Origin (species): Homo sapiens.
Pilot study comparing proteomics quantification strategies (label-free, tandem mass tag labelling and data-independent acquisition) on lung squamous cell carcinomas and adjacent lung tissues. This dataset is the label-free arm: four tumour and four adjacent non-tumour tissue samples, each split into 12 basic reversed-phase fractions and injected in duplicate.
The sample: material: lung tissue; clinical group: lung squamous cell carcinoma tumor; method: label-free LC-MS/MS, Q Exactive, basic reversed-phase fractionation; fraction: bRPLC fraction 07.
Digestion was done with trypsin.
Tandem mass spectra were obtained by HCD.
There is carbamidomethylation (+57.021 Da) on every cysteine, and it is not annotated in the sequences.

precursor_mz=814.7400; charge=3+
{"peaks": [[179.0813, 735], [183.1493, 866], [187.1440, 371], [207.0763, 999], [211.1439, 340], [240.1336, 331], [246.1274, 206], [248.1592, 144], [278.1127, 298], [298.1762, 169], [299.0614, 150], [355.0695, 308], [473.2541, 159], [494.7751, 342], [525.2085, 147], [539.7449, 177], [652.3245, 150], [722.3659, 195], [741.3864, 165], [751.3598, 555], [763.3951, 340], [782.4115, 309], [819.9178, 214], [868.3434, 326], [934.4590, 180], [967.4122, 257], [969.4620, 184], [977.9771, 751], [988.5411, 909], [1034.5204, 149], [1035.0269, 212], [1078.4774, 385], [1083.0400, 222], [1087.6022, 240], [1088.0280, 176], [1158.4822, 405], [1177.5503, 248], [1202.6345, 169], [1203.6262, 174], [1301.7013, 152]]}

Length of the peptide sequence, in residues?
Residues: 23.

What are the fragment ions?
248.1592 -> y2; 763.3951 -> y7; 988.5411 -> y9; 494.7751 -> y9++; 1087.6022 -> y10; 1202.6345 -> y11; 1301.7013 -> y12; 819.9178 -> y15++; 934.4590 -> y18++; 977.9771 -> y19++; 1034.5204 -> y20++; 1083.0400 -> y21++; 722.3659 -> y21+++; 207.0763 -> b1; 278.1127 -> b2; 969.4620 -> y19-NH3++; 179.0813 -> a1; 183.1493 -> int(PI-CO); 211.1439 -> int(PI); 298.1762 -> int(PIS); 1035.0269 -> y20++ isotope

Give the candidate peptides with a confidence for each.
1) [Carbamyl]-YAPISGGDHAEVDVPKSQQATTK: probable, 90%